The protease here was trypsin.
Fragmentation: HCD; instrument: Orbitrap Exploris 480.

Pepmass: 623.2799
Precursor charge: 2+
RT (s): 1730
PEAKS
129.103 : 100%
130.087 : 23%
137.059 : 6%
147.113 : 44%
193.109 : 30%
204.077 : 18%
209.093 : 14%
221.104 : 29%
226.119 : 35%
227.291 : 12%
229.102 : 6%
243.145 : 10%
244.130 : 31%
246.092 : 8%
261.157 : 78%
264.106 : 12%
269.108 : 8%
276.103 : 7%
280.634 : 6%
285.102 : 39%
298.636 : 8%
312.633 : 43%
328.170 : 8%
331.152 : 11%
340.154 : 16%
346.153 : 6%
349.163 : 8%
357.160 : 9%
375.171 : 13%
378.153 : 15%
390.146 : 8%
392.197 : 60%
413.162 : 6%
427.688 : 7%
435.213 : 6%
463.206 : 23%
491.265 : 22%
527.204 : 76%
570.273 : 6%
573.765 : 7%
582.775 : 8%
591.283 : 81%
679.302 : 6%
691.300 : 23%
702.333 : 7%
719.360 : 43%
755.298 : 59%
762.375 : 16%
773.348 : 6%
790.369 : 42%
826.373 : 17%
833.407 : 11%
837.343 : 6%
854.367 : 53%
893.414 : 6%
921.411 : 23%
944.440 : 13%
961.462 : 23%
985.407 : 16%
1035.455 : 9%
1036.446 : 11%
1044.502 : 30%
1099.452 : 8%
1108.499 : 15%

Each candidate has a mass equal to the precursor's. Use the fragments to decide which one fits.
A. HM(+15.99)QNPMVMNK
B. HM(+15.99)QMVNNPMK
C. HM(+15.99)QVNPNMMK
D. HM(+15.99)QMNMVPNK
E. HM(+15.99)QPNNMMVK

Option A: HM(+15.99)QNPMVMNK.

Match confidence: very high
Matched peaks:
  129.103 y1-H2O
  130.087 y1-NH3
  147.113 y1
  221.104 b2-CH4SO
  229.102 PM internal
  243.145 y2-H2O
  244.130 y2-NH3
  246.092 MN internal
  261.157 y2
  276.103 M(+15.99)Q internal
  285.102 b2
  312.633 b5^2
  328.170 PMV internal
  349.163 b3-CH4SO
  375.171 y3-NH3
  378.153 b6^2
  390.146 M(+15.99)QN internal
  392.197 y3
  413.162 b3
  427.688 b7^2
  463.206 b4-CH4SO
  491.265 y4
  527.204 b4
  591.283 p-CH4SO^2
  691.300 b6-CH4SO
  702.333 y6-NH3
  719.360 y6
  755.298 b6
  790.369 b7-CH4SO
  826.373 a7
  833.407 y7
  837.343 b7-NH3
  854.367 b7
  921.411 b8-CH4SO
  944.440 y8-NH3
  961.462 y8
  985.407 b8
  1035.455 b9-CH4SO
  1044.502 y9-CH4SO
  1099.452 b9
  1108.499 y9